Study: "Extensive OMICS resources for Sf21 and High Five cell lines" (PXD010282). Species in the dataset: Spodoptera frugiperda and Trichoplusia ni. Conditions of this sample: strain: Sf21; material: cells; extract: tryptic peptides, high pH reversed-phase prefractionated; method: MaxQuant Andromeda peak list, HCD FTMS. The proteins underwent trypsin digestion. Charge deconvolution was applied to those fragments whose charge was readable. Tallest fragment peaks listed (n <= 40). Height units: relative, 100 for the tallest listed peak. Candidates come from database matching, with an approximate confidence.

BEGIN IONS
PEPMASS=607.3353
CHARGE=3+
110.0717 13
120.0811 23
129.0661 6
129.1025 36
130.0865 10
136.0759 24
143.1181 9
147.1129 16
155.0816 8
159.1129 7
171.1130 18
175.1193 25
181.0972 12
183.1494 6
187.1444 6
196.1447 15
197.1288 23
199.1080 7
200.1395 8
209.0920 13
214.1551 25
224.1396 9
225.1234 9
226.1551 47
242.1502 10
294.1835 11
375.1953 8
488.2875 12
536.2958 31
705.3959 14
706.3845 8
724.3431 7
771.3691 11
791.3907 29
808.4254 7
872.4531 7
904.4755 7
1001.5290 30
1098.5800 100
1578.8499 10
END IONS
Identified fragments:
- 175.1193: y1 +R
- 375.1953: y3 +AE
- 488.2875: y4 +L
- 791.3907: y7 +SSE
- 904.4755: y8 +L
- 1001.5290: y9 +P
- 1098.5800: y10 +P
- 1578.8499: y15
- 242.1502: b2 +QL
- 224.1396: b2-H2O
- 225.1234: b2-NH3
- 705.3959: b7-NH3
- 214.1551: a2
- 143.1181: internal-LG-CO
- 155.0816: internal-GP
- 171.1130: internal-LG
- 181.0972: internal-PT-H2O
- 199.1080: internal-PT
- 226.1551: internal-PK
Potential peptides:
* QLGPTPKPPLSSELAER 0.99
Modified residues: none | Chemical formula: C80H134N22O26 | Monoisotopic mass: 1818.9840 Da | Intensity explained: 57% | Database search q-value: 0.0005 | Neutral mass: 1818.984 Da